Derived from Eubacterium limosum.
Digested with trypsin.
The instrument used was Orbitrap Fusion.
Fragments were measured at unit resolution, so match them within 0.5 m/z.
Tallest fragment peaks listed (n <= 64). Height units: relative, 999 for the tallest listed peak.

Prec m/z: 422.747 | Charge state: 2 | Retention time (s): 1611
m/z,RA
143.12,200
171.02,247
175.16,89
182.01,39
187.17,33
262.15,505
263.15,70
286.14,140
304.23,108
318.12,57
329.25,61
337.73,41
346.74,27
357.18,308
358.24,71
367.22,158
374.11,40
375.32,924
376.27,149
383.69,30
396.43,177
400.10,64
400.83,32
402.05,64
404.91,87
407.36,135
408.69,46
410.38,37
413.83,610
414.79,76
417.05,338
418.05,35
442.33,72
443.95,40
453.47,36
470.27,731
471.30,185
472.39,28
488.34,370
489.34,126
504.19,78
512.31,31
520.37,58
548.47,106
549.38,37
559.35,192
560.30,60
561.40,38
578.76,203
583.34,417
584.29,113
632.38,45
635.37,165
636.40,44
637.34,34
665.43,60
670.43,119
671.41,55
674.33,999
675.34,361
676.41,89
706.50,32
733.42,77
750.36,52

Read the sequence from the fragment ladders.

The precursor has m/z 422.747 and charge 2+, which gives a neutral mass of 843.479 Da.

y series, C-terminal residue first, counted from water plus a proton (19.018):
y1 175.16: +156.14 = R
y2 262.15: +86.99 = S
y3 375.32: +113.17 = L/I
y4 488.34: +113.02 = L/I
y5 559.35: +71.01 = A
y6 674.33: +114.98 = D
Mass difference, last y ion to MH+: 170.16 = tentatively A + V, or G + L/I, order unknown

b series from the N-terminal end, starting value H+ (1.007):
b2 171.02: +170.01 = tentatively A + V, or G + L/I, order unknown
b3 286.14: +115.12 = D
b4 357.18: +71.04 = A
b5 470.27: +113.09 = L/I
b6 583.34: +113.07 = L/I
b7 670.43: +87.09 = S
Last b -> MH+ - H2O (whole peptide): 156.05 = R

Result: (170.01 Da)DALLSR, incomplete where a mass is shown. Read L as L or I.

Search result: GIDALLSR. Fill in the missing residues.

170.01 Da is GI, whose residues add up to 170.106.
Its calculated mass is 843.481 Da, and the precursor gives 843.479.

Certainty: 99%
Fragment ions: 143.12 -> a2+ | 171.02 -> b2+ | 175.16 -> y1+ | 262.15 -> y2+ | 286.14 -> b3+ | 337.73 -> y6++ | 357.18 -> b4+ | 375.32 -> y3+ | 376.27 -> y3+ iso1 | 413.83 -> p-H2O++ | 470.27 -> b5+ | 488.34 -> y4+ | 489.34 -> y4+ iso1 | 559.35 -> y5+ | 560.30 -> y5+ iso1 | 583.34 -> b6+ | 584.29 -> b6+ iso1 | 670.43 -> b7+ | 671.41 -> b7+ iso1 | 674.33 -> y6+ | 675.34 -> y6+ iso1